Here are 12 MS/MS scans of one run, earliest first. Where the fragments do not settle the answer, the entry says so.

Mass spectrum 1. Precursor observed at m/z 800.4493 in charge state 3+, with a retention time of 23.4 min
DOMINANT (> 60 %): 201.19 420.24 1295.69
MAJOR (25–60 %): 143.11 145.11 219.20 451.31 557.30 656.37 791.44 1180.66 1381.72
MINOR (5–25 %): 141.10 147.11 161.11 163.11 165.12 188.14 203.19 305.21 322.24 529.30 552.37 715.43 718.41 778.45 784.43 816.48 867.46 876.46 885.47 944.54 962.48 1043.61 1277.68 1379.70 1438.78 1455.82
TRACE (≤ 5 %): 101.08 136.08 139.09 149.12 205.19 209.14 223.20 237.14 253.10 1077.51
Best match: unidentified
Observed mass: 2398.326 Da
Some peaks fit a peptide that may have been co-isolated: (+304.21)-DHVQTYTK(+304.21) [z=2] - y2+ 552.37, b2+ 557.30, b3+ 656.37, y3+ 715.43, b4+ 784.43, y4+ 816.48, b5+ 885.47, y5+ 944.54, y6+ 1043.61, y7+ 1180.66

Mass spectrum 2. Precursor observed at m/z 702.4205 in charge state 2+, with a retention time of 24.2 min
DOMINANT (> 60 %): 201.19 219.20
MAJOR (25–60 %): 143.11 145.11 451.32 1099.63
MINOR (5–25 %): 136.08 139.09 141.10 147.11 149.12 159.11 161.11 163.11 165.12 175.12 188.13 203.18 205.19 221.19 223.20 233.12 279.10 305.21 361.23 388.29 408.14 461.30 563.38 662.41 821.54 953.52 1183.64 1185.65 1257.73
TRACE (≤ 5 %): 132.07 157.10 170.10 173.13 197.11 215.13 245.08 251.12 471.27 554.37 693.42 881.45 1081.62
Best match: none found
Observed mass: 1402.826 Da

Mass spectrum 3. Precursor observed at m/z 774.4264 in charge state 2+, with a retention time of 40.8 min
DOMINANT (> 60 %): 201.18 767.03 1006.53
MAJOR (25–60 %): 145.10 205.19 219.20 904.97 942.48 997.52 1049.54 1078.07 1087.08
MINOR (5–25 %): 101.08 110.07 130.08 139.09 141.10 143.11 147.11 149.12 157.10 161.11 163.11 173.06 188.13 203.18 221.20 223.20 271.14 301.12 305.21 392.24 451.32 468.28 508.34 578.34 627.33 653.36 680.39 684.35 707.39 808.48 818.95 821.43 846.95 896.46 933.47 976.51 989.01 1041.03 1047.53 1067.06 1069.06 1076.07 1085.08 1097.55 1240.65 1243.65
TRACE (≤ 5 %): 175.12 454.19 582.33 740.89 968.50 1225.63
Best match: (+304.21)-SSVENFEK(+304.21)
Assignment confidence: 80%
Close rivals: anything else [20%]
Observed mass: 1546.838 Da
Matched peaks:
451.32  y1+
392.24  b1+
578.34  b3+
707.39  b4+
821.43  b5+
968.50  b6+
1097.55  b7+
305.21  cleaved tag

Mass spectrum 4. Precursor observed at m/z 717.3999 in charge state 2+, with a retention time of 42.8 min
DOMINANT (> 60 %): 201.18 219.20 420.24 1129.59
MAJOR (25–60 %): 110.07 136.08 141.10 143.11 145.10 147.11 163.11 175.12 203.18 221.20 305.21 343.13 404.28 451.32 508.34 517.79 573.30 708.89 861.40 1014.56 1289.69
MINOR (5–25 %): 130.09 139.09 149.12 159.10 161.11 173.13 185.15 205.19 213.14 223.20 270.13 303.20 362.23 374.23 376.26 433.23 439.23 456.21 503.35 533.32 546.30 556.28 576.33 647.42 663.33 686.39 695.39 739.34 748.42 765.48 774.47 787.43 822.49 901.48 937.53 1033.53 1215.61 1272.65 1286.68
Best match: (+304.21)-DLNTIPATER
Assignment confidence: 90%
Molecular formula: C54[13C]7H104N17[15N]O21
Error: +1.7 ppm
Observed mass: 1432.785 Da
Matched peaks:
175.12  y1+
573.30  y5+
686.39  y6+
787.43  y7+
901.48  y8+
1014.56  y9+
420.24  b1+
533.32  b2+
748.42  b4+
556.28  y5-NH3+
708.89  parent-NH3++
305.21  cleaved tag

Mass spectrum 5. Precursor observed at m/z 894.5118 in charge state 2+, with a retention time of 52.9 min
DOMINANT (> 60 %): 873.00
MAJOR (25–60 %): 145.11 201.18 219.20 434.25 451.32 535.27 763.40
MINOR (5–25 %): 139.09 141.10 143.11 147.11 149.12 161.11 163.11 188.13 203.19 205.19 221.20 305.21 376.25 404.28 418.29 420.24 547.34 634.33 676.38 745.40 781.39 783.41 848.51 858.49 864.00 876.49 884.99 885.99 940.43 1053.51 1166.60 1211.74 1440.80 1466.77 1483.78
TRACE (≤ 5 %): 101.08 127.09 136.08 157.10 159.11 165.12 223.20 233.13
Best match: not identified
Observed mass: 1787.009 Da

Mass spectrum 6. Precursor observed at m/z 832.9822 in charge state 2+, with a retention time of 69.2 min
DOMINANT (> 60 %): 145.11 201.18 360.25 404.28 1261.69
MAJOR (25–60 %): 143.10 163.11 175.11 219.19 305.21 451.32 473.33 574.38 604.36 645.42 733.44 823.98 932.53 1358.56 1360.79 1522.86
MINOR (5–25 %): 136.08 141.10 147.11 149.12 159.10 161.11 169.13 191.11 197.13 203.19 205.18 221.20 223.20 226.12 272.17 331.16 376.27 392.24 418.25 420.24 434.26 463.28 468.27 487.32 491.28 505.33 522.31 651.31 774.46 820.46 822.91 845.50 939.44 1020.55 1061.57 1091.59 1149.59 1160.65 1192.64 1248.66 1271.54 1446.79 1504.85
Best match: (+304.21)-VVAAEDIDPK(+304.21)
Assignment confidence: 35%
Close rivals: anything else [65%]
Observed mass: 1663.950 Da
Matched peaks:
451.32  y1+
1020.55  y6+
1091.59  y7+
1261.69  y9+
404.28  b1+
574.38  b3+
645.42  b4+
774.46  b5+
823.98  parent-H2O++
305.21  cleaved tag

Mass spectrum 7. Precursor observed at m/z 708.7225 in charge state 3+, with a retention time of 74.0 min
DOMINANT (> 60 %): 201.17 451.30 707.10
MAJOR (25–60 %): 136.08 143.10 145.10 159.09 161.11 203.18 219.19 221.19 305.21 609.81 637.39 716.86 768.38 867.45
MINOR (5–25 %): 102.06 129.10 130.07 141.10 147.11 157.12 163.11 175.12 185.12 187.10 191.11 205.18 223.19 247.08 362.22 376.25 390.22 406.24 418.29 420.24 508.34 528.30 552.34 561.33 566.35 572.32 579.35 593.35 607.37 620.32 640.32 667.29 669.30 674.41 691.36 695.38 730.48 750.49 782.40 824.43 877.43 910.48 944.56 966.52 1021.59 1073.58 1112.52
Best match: (+304.21)-GYDQVVHDVDLQK(+304.21)
Assignment confidence: 70%
Close rivals: anything else [30%]
Observed mass: 2123.146 Da
Matched peaks:
1021.59  y6+
640.32  b3+
768.38  b4+
867.45  b5+
966.52  b6+
609.81  b8++
716.86  b10++
136.08  Y immonium

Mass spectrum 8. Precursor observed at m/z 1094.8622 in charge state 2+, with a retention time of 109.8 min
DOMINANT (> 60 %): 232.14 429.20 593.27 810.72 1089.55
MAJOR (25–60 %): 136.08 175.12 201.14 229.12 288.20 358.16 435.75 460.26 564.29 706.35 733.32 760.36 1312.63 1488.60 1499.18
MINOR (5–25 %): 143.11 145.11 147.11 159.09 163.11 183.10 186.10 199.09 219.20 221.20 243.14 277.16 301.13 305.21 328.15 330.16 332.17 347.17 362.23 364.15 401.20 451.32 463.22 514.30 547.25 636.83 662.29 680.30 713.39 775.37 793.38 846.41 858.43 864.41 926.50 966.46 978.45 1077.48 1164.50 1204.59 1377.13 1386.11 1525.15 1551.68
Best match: none found
Observed mass: 2187.710 Da

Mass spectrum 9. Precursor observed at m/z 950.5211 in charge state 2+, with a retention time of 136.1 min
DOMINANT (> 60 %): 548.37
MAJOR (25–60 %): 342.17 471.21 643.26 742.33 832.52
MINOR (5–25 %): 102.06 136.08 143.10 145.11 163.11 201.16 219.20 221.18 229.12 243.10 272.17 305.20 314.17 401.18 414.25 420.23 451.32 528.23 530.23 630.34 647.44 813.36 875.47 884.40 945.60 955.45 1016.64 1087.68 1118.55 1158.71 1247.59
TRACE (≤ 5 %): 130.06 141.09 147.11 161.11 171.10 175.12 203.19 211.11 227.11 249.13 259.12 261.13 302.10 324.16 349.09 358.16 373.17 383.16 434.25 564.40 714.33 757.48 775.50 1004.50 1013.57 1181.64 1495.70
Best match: (+42.01)-AEVEGDVAAAIGQVPK(+304.21)
Assignment confidence: 99%
Molecular formula: C76[13C]7H138N21[15N]O28
Error: +1.1 ppm
Protein match: Putative ribosomal protein S19/S15 (Lalb_Chr16g0387631, A0A6A4P7G3)
Observed mass: 1899.028 Da
Matched peaks:
451.32  y1+
548.37  y2+
647.44  y3+
775.50  y4+
832.52  y5+
945.60  y6+
1016.64  y7+
1087.68  y8+
1158.71  y9+
243.10  b2+
342.17  b3+
471.21  b4+
528.23  b5+
643.26  b6+
742.33  b7+
813.36  b8+
884.40  b9+
955.45  b10+
324.16  b3-H2O+
314.17  a3+
714.33  a7+
229.12  EV internal
302.10  EGD internal
358.16  EVE internal

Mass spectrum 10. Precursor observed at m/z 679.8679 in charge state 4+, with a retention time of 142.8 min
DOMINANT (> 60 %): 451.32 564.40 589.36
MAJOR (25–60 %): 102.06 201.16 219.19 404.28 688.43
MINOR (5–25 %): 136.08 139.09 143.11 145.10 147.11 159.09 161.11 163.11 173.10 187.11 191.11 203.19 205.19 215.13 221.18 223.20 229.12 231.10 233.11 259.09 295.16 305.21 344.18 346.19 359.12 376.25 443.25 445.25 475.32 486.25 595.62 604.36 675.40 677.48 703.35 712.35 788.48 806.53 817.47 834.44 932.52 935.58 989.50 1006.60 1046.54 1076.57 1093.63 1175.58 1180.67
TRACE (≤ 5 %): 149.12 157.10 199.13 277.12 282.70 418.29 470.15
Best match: unassigned
Observed mass: 2715.442 Da

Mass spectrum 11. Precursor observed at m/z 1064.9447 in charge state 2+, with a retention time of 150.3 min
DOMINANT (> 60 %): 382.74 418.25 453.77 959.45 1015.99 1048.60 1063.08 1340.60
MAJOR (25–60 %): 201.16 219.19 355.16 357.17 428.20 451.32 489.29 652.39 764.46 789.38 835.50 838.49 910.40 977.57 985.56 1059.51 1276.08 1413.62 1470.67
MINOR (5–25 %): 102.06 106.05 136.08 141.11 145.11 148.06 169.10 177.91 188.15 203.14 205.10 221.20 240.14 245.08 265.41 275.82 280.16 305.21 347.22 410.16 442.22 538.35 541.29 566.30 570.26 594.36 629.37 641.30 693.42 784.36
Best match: unassigned
Observed mass: 2127.875 Da

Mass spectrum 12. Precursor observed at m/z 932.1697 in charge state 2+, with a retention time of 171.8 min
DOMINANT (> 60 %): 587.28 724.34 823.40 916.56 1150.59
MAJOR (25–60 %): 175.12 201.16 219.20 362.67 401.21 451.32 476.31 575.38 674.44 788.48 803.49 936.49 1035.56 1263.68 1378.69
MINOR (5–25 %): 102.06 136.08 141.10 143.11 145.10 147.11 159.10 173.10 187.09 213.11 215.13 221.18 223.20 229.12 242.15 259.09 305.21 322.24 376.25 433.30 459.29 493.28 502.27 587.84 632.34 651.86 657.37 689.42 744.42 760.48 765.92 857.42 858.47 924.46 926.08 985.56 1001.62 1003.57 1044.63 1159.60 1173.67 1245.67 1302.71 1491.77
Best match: unknown
Observed mass: 1862.325 Da

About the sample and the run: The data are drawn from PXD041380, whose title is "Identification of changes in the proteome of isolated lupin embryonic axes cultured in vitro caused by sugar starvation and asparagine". Species listed for the study: Lupinus albus and Lupinus mutabilis. Axes ground in liquid nitrogen, Tris buffer extraction, TCA/acetone precipitation, FASP digestion, iTRAQ 8plex labelling, pooled, high-pH reversed-phase fractionation (25 fractions), LC-MS/MS on Q Exactive. The sample: material: embryonic axes; time: 96 h in vitro culture; medium: Heller medium. Protease used: trypsin. Instrument used: Q Exactive.